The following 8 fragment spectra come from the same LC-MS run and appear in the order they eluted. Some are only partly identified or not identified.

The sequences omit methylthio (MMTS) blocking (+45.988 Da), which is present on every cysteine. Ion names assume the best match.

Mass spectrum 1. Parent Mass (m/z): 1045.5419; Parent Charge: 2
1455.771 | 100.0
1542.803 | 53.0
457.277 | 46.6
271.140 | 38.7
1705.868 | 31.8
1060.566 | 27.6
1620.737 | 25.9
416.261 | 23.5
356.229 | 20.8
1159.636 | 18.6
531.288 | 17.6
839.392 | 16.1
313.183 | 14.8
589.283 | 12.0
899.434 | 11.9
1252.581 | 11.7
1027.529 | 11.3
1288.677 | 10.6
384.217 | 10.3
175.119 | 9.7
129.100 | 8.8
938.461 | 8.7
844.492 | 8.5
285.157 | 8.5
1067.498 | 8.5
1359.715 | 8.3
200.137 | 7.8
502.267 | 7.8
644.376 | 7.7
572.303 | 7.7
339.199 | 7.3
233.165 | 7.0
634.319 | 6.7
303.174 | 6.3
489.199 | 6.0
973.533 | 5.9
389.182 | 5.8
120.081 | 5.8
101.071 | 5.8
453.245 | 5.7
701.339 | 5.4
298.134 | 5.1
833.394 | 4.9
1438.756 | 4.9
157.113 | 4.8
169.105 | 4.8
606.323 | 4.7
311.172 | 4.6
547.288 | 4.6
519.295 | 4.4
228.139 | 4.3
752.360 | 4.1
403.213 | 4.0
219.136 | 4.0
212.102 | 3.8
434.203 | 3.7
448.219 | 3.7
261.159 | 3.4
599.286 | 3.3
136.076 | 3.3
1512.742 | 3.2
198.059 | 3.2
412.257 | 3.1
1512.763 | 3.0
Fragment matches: 271.14 [b3]; 1060.57 [y9]; 416.26 [y3]; 1159.64 [y10]; 531.29 [y4]; 1288.68 [y11]; 175.12 [y1]; 129.10 [a2]; 844.49 [y7]; 285.16 [internal-GNI]; 1359.72 [y12]; 644.38 [y5]; 634.32 [b6]; 303.17 [y2]; 973.53 [y8]; 101.07 [imm(Q)]; 1438.76 [y13-H2O]; 606.32 [a6]; 547.29 [b5]; 519.30 [a5]; 448.22 [internal-GNIY]; 136.08 [imm(Y)]
Possible peptides: {"VGNIYSPAEVSETVIN[Deamidated]IQR": "99%"}

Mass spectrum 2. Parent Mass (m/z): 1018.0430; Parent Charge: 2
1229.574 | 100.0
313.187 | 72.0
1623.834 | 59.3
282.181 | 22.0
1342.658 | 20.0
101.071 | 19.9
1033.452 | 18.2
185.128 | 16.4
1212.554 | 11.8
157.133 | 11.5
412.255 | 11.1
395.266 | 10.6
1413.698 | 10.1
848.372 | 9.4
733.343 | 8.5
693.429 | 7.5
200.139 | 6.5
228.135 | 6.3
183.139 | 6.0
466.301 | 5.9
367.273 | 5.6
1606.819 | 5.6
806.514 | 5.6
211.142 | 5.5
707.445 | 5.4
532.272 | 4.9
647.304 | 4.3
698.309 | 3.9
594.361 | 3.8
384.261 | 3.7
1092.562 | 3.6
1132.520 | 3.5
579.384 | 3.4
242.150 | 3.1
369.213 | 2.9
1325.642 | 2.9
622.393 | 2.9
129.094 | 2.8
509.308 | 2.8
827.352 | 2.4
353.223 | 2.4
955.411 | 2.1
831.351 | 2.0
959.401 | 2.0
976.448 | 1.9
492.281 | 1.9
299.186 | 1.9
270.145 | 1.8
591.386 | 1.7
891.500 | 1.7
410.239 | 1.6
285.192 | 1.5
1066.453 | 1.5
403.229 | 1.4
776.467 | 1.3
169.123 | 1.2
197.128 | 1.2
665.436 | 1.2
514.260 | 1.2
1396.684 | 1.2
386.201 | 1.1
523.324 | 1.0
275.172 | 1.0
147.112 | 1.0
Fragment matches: 1229.57 [y11]; 313.19 [b3]; 1623.83 [y15]; 282.18 [internal-PLA]; 1342.66 [y12]; 101.07 [imm(Q)]; 1033.45 [y9]; 185.13 [b2]; 1212.55 [y11-NH3]; 157.13 [a2]; 412.26 [b4]; 395.27 [internal-PLAL]; 1413.70 [y13]; 848.37 [y7]; 693.43 [b7]; 200.14 [internal-QV-CO]; 228.14 [internal-QV]; 1606.82 [y15-NH3]; 806.51 [b8]; 211.14 [internal-PL]; 532.27 [y4]; 647.30 [y5]; 384.26 [a4]; 1132.52 [y10]; 242.15 [internal-IQ]; 1325.64 [y12-NH3]; 622.39 [b6]; 509.31 [b5]; 831.35 [y7-NH3]; 959.40 [y8-NH3]; 492.28 [b5-NH3]; 591.39 [internal-PLALPV]; 285.19 [a3]; 403.23 [y3]; 197.13 [internal-VP]; 665.44 [a7]; 514.26 [y4-H2O]; 386.20 [y3-NH3]; 275.17 [y2]; 147.11 [y1]
Possible peptides: {"AIQVPLALPVGQNSN[Deamidated]EQQK": "70%", "AIQVPLALPVGQN[Deamidated]SNEQQK": "30%"}

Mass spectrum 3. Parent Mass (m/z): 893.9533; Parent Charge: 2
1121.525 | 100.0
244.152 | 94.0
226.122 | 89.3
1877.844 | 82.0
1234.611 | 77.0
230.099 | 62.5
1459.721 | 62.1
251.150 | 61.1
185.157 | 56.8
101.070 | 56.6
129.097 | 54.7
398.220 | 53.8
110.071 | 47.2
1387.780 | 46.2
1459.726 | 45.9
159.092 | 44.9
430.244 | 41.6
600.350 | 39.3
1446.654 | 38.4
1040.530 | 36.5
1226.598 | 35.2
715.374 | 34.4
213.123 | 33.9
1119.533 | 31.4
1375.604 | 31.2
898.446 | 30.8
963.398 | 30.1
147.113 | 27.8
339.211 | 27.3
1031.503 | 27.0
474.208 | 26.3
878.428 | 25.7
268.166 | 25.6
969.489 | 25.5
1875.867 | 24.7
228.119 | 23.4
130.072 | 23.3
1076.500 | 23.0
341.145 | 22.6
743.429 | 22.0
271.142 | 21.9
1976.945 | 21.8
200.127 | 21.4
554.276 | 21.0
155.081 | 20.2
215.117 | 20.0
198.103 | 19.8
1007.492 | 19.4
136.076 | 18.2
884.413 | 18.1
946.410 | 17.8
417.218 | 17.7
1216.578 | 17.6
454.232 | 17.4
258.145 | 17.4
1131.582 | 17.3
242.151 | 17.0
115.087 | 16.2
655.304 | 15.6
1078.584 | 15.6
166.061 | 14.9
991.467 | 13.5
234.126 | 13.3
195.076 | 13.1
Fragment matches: 1121.53 [y9]; 1234.61 [y10]; 1459.72 [y12]; 101.07 [imm(Q)]; 159.09 [imm(W)]; 430.24 [y3]; 600.35 [y5]; 715.37 [y6]; 147.11 [y1]; 341.15 [internal-DPQ]; 136.08 [imm(Y)]; 454.23 [internal-DPQI]
Possible peptides: {"IVDPQINEYN[Deamidated]GIWPK": "99%"}

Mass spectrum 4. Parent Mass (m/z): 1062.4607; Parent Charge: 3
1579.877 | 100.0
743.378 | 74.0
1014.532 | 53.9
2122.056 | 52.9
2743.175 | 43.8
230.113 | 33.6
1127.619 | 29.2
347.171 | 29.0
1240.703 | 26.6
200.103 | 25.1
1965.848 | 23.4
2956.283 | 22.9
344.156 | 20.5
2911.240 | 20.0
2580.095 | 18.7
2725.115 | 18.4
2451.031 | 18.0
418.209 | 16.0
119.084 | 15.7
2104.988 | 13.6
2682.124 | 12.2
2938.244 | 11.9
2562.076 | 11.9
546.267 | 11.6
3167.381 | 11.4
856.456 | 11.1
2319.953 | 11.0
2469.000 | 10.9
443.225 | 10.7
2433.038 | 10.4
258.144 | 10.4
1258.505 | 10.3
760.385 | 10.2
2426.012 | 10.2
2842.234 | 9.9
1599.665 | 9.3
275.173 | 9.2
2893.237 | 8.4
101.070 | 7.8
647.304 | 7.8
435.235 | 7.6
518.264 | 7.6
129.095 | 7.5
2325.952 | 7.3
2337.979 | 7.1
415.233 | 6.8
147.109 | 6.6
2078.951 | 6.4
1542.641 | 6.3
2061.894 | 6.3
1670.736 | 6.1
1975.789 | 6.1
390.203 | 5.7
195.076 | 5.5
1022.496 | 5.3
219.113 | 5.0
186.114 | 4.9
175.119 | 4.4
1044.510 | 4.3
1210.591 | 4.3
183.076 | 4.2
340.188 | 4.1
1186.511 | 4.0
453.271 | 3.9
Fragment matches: 2743.18 [y23]; 230.11 [b2]; 2956.28 [y25]; 344.16 [b3]; 2911.24 [b25]; 2580.10 [y22]; 2725.12 [y23-H2O]; 2451.03 [y21]; 2938.24 [y25-H2O]; 2562.08 [y22-H2O]; 546.27 [y9-H2O^2+]; 2319.95 [y20-H2O]; 443.23 [b4]; 2433.04 [y21-H2O]; 258.14 [y2-NH3]; 1258.51 [b10]; 760.39 [y6]; 2426.01 [b21]; 2842.23 [y24]; 1599.67 [b14]; 275.17 [y2]; 2893.24 [b25-H2O]; 101.07 [imm(Q)]; 647.30 [y5]; 2337.98 [y20]; 415.23 [a4]; 1542.64 [b13]; 1975.79 [b17]; 390.20 [y3]; 1210.59 [y10]
Possible peptides: {"TQNVYELQEDGVQGVCQTSYVIQEDQK, carrying a calcium ion in place of two protons (+37.947 Da) at an undetermined site": "90%"}

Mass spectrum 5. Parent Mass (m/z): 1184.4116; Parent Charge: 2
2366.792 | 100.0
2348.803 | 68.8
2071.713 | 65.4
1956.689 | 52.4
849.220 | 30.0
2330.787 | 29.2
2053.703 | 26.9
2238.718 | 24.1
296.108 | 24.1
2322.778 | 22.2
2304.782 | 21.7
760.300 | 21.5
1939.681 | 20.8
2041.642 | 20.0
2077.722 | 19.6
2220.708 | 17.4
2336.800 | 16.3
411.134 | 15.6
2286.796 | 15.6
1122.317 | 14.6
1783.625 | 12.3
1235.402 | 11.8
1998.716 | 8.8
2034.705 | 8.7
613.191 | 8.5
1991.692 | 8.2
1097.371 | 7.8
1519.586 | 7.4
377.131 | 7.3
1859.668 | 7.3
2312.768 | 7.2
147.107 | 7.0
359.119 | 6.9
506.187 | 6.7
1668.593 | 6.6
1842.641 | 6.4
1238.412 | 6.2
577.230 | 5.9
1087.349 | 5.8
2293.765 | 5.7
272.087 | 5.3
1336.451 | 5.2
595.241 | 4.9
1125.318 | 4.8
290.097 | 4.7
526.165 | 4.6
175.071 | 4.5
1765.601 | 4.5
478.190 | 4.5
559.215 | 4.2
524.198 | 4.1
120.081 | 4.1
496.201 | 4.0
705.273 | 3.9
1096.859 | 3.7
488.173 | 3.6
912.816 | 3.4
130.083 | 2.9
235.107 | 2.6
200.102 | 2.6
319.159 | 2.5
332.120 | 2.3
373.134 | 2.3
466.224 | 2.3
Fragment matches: nothing assigned
Possible peptides: unidentified

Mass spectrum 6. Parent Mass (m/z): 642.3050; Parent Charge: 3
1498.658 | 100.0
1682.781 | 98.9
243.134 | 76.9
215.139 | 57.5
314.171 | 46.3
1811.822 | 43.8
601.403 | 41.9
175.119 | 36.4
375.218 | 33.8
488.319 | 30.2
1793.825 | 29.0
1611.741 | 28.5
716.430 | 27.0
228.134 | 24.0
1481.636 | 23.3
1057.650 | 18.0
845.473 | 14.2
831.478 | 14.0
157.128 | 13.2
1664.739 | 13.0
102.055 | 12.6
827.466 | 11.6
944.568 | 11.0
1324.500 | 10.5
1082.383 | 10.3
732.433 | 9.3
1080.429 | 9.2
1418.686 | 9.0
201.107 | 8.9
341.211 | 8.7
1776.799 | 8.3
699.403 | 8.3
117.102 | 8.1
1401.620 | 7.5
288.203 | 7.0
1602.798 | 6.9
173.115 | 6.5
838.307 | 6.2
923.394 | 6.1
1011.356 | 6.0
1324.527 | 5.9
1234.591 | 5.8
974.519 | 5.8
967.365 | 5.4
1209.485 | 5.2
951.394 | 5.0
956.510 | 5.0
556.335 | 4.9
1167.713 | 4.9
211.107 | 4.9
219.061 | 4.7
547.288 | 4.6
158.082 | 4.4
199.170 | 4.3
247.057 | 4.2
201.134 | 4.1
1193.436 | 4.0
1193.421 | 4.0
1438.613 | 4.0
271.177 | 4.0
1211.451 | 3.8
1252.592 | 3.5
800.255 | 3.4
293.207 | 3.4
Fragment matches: nothing assigned
Possible peptides: no confident match

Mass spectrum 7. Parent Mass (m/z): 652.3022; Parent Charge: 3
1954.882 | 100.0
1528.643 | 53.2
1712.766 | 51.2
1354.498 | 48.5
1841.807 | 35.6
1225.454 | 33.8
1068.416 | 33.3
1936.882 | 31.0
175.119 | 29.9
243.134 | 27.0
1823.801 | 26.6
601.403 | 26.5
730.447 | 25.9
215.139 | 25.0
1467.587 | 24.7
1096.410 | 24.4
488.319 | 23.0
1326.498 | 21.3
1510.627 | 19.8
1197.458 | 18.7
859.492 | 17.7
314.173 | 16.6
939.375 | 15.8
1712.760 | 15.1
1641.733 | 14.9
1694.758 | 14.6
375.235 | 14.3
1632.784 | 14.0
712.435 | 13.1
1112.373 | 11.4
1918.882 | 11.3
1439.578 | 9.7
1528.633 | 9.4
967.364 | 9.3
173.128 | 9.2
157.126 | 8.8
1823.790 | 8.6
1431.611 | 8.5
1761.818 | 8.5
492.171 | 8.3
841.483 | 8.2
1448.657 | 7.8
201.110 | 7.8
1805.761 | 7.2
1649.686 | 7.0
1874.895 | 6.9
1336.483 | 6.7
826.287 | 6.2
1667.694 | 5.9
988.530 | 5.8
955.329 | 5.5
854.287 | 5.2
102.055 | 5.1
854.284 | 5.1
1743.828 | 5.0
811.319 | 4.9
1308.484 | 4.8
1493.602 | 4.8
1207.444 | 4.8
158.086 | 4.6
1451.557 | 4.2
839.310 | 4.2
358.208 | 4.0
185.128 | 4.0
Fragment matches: nothing assigned
Possible peptides: no reliable match

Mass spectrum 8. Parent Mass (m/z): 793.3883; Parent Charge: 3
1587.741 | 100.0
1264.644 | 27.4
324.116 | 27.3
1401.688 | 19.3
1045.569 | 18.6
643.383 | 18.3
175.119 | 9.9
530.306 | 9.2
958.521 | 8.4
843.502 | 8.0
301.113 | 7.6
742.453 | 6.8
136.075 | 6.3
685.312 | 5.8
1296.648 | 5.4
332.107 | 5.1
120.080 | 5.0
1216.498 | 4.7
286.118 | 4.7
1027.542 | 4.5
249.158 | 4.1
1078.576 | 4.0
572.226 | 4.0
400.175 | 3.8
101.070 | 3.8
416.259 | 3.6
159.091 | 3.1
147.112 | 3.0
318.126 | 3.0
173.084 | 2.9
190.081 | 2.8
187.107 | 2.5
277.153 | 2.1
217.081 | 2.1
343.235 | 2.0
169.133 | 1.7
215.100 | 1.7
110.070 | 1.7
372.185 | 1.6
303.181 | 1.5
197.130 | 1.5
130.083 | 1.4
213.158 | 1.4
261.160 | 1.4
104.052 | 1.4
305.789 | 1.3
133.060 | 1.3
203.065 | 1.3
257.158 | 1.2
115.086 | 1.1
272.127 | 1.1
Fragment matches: 1045.57 [y9]; 643.38 [y5]; 175.12 [y1]; 530.31 [y4]; 958.52 [y8]; 843.50 [y7]; 301.11 [b3]; 742.45 [y6]; 685.31 [b7]; 332.11 [internal-SED]; 120.08 [imm(F)]; 1216.50 [b12-H2O]; 1027.54 [y9-H2O]; 572.23 [b6]; 400.18 [b4]; 101.07 [imm(Q)]; 416.26 [y3]; 372.19 [a4]; 303.18 [y2]
Possible peptides: {"N[Deamidated]GQVGDIFASEDVSDTVLNIQR": "95%"}

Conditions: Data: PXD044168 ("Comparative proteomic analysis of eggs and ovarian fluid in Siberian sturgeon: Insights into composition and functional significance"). The analysed material came from Acipenser baerii. Egg proteins extracted in urea/CHAPS lysis buffer; FASP digestion with TCEP/MMTS and trypsin; Evosep One 88 min gradient on C18 AQ column; Orbitrap Exploris 480 data-dependent acquisition, top 40, HCD NCE 30%. Proteolytic enzyme: trypsin. Spectra from Orbitrap Exploris 480.